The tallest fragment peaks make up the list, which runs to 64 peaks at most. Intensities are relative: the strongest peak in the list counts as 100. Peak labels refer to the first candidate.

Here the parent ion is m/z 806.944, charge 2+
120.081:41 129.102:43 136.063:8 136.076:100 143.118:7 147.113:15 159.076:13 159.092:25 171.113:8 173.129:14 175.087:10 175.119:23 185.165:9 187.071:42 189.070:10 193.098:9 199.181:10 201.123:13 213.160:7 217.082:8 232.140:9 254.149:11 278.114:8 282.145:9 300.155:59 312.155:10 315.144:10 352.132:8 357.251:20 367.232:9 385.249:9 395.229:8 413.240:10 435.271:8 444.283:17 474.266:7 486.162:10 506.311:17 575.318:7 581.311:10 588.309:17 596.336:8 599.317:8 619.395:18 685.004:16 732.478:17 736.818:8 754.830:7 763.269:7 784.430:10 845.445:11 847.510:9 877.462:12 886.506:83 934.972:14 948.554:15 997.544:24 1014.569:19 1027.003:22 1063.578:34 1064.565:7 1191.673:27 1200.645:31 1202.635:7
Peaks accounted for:
y1	147.11
y3	357.25
y4	444.28
y5	575.32
y7 2+	395.23
y8	886.51
y9	1014.57
y10	1200.65
b2	187.07
b3	300.16
b4	413.24
b5	599.32
y1-H2O	129.10
y9-NH3	997.54
b3-H2O	282.15
b5-H2O	581.31
a2	159.08
immonium W	159.09
Ranking:
* EGLLWQPTLMSPLK [99%]
Mods: none | Matched intensity: 40% | Cleavages seen: 10 of 13 | Residues the ladder does not order: E1-G2, T8-L9, P12-L13

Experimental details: Organism: Ectocarpus siliculosus. Recorded for this sample: strain: Ec32; material: histones from isolated nuclei; extract: acid-extracted histones, SDS-PAGE gel band, protease digest. Digestion protease: trypsin. Spectra were recorded on Q Exactive HF-X using HCD fragmentation.